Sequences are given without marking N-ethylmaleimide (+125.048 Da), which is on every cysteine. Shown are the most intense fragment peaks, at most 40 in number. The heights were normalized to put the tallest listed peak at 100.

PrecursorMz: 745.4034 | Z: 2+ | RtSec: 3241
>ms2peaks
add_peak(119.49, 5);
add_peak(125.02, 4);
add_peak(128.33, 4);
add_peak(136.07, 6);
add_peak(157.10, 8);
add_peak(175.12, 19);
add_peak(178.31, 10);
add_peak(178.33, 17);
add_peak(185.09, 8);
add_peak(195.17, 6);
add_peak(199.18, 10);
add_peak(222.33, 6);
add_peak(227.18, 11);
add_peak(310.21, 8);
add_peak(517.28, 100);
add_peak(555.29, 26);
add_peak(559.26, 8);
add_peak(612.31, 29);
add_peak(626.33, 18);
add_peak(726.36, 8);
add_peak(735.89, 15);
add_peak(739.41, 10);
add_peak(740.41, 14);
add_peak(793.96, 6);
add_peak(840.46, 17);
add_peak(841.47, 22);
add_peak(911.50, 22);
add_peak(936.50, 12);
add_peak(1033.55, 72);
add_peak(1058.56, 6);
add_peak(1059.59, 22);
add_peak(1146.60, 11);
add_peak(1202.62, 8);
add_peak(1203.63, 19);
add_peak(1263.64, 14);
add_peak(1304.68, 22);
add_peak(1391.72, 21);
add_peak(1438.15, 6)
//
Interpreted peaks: y1 at 175.12 | y5 at 612.31 | y6 at 726.36 | y8 at 936.50 | y9 at 1033.55 | y9^2 at 517.28 | y11 at 1263.64 | b2 at 227.18 | b3-18 at 310.21 | a2 at 199.18
Sequence: LLTEPPLNPPENR 0.99
Modifications: none | Calculated mass: 1488.7936 Da | Precursor error: -0.9 ppm | Backbone bonds with an ion: 6 of 12 | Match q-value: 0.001 | Precursor neutral mass: 1488.792 Da | Stretches of unproven order: T3-E4, P6-L7, P9-N12

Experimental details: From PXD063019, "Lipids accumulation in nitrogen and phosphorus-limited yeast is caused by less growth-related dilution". The study's record names Yarrowia lipolytica and Rhodotorula toruloides. Recorded for this sample: strain: IFO0880; material: cells; method: label-free data-dependent acquisition, Orbitrap Fusion Lumos. Enzyme used for proteolysis: trypsin. Precursor fragmentation: HCD.